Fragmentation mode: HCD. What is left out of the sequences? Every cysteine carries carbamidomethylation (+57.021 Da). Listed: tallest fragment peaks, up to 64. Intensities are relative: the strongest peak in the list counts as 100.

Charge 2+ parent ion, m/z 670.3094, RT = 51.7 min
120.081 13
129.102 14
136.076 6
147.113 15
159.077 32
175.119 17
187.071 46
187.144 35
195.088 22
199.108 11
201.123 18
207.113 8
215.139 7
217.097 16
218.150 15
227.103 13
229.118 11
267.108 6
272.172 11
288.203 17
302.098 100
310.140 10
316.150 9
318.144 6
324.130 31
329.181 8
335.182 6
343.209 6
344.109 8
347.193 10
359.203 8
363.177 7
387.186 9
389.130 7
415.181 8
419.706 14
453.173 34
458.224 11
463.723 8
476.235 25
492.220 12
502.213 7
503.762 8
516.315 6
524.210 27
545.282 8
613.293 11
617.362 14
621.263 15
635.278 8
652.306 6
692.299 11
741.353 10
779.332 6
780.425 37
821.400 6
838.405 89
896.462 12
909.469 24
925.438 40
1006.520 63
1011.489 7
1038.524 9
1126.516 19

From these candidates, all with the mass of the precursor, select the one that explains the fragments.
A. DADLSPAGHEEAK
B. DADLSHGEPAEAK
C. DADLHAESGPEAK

DADLSPAGHEEAK, choice A. Matched b and y ion counts: 14 for A, 11 for B and 8 for C.

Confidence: confident
Peak identities: b3 (302.098) | y8 (838.405) | b2 (187.071) | y9 (925.438) | internal GHEE (453.173) | a2 (159.077) | internal GHE (324.130) | y4 (476.235) | internal GH (195.088) | y2-17 (201.123) | y1 (147.113) | y2 (218.150) | internal PAGHEE (621.263) | y1-18 (129.102) | y8^2 (419.706) | internal PAGHE (492.220) | y5 (613.293) | y4-18 (458.224) | internal DL (229.118) | y3 (347.193) | y7 (741.353) | internal DLS (316.150) | y10 (1038.524) | a4 (387.186) | y3-18 (329.181) | b4 (415.181) | internal PAGH (363.177) | b5 (502.213) | internal HE (267.108)